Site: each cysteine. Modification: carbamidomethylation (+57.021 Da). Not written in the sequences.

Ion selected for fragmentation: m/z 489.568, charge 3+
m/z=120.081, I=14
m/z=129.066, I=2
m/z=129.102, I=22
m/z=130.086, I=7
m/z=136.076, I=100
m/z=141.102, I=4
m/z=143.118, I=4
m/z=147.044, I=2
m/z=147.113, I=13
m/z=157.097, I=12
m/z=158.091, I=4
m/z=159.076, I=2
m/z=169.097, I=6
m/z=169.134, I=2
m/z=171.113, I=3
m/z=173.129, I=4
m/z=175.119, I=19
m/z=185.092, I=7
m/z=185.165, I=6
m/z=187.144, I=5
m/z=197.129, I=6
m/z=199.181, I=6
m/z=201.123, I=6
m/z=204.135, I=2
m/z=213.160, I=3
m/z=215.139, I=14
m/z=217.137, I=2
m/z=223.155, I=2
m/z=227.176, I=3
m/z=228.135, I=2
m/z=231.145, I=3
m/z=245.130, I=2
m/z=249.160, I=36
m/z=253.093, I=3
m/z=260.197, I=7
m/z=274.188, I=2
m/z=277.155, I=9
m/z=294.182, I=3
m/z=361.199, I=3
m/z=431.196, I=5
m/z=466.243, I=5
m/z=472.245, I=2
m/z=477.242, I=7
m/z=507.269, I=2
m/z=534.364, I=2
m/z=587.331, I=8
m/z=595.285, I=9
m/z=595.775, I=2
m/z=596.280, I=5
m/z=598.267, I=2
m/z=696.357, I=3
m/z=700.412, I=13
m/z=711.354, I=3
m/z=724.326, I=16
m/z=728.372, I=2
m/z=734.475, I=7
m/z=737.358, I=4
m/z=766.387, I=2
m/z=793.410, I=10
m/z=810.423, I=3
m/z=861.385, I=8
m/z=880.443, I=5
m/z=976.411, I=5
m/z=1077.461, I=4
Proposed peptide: YLLTDHEEYQR
Probability correct: 0.99
Chemical formula: C65H95N17O22 | Explained intensity: 54% | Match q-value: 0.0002 | Neutral mass: 1465.682 Da | Residues the ladder does not order: Y1-L2, Y9-Q10
Interpreted peaks: imm Y (136.076), y(1)-NH3 (158.091), y(1) (175.119), internal LT-CO (187.144), internal LT-H2O (197.129), internal LL-CO (199.181), internal LT (215.139), internal LL (227.176), a(2) (249.160), internal DH (253.093), b(2) (277.155), y(6)^2 (431.196), y(3) (466.243), y(4) (595.285), y(9)^2 (595.775), y(5) (724.326), y(6) (861.385), y(7) (976.411), y(8) (1077.461)

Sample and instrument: Cleavage enzyme: trypsin. Recorded with HCD fragmentation (instrument: Q Exactive HF).